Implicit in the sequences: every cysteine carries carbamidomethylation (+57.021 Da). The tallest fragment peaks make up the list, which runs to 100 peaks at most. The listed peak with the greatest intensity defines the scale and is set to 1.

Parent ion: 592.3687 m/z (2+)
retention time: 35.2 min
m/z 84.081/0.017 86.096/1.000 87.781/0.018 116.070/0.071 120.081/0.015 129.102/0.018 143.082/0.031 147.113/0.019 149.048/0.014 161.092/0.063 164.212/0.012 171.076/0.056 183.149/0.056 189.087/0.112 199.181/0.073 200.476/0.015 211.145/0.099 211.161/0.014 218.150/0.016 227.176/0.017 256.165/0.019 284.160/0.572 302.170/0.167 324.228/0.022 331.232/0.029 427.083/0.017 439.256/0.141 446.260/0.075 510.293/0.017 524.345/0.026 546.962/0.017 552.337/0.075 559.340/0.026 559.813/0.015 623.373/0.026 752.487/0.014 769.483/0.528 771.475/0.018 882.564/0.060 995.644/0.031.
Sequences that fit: {"STIIPLIDLAK": 0.99}
PTMs: none | Molecular formula: C55H98N12O16 | Share of listed intensity explained: 91% | Cleavages seen: 8 of 10 | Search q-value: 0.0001 | Neutral mass: 1182.723 Da | Residues the ladder does not order: S1-T2, P5-L6
Identified fragments:
| m/z | ion |
|---|---|
| 84.08 | imm. K-NH3 |
| 86.10 | imm. L/I |
| 129.10 | y1-H2O |
| 147.11 | y1 |
| 161.09 | a2 |
| 171.08 | b2-H2O |
| 183.15 | internal IP-CO |
| 189.09 | b2 |
| 199.18 | internal II-CO |
| 211.15 | internal IP |
| 218.15 | y2 |
| 227.18 | internal II |
| 284.16 | b3-H2O |
| 302.17 | b3 |
| 324.23 | internal IIP |
| 331.23 | y3 |
| 439.26 | internal PLID |
| 446.26 | y4 |
| 552.34 | internal PLIDL |
| 559.34 | y5 |
| 623.37 | internal PLIDLA |
| 769.48 | y7 |
| 882.56 | y8 |
| 995.64 | y9 |

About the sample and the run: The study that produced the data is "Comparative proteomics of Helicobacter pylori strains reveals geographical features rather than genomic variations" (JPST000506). Recorded for this sample: organism: Helicobacter pylori. The peptides result from digestion with trypsin.